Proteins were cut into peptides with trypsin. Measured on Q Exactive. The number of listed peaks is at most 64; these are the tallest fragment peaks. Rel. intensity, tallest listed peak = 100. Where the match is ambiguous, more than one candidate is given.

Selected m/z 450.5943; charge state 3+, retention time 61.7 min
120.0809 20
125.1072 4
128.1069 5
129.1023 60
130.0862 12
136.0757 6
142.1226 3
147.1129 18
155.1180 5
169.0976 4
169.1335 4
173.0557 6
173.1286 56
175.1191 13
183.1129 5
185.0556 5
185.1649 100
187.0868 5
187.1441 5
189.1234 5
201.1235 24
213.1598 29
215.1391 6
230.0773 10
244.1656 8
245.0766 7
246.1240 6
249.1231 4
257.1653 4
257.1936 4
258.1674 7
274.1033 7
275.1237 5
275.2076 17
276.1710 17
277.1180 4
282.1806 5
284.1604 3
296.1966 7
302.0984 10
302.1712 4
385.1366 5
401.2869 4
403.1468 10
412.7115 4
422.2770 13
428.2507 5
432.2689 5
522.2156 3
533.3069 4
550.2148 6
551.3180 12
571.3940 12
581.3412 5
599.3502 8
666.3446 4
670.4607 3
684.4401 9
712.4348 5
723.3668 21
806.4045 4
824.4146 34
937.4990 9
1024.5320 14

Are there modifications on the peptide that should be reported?
No reportable modification.

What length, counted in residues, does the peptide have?
Length: 12 residues.

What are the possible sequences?
- LVLSLTGDEFKK [99%]

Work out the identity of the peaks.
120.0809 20 immonium F
125.1072 4 ?
128.1069 5 ?
129.1023 60 y1-H2O
130.0862 12 y1-NH3
136.0757 6 ?
142.1226 3 ?
147.1129 18 y1
155.1180 5 ?
169.0976 4 ?
169.1335 4 ?
173.0557 6 internal GD
173.1286 56 internal LS-CO
175.1191 13 ?
183.1129 5 internal LS-H2O
185.0556 5 ?
185.1649 100 a2
187.0868 5 ?
187.1441 5 internal LT-CO
189.1234 5 ?
201.1235 24 internal LS
213.1598 29 b2
215.1391 6 internal LT
230.0773 10 ?
244.1656 8 ?
245.0766 7 internal DE
246.1240 6 ?
249.1231 4 internal EF-CO
257.1653 4 ?
257.1936 4 ?
258.1674 7 ?
274.1033 7 internal TGD
275.1237 5 ?
275.2076 17 y2
276.1710 17 internal FK
277.1180 4 internal EF
282.1806 5 ?
284.1604 3 internal SLT-H2O
296.1966 7 ?
302.0984 10 internal GDE
302.1712 4 internal SLT
385.1366 5 ?
401.2869 4 ?
403.1468 10 internal TGDE
412.7115 4 y7(2+)
422.2770 13 y3
428.2507 5 ?
432.2689 5 ?
522.2156 3 ?
533.3069 4 y4-H2O
550.2148 6 ?
551.3180 12 y4
571.3940 12 ?
581.3412 5 ?
599.3502 8 ?
666.3446 4 y5
670.4607 3 ?
684.4401 9 ?
712.4348 5 ?
723.3668 21 y6
806.4045 4 y7-H2O
824.4146 34 y7
937.4990 9 y8
1024.5320 14 y9

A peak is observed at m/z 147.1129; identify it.
m/z 147.1129 corresponds to y1, i.e. the last residue (K), charge 1+.

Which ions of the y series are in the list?
y1, y2, y3, y4, y5, y6, y7, y8 and y9.

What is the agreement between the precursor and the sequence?
Against the calculated m/z of 450.5940, the error is +0.6 ppm.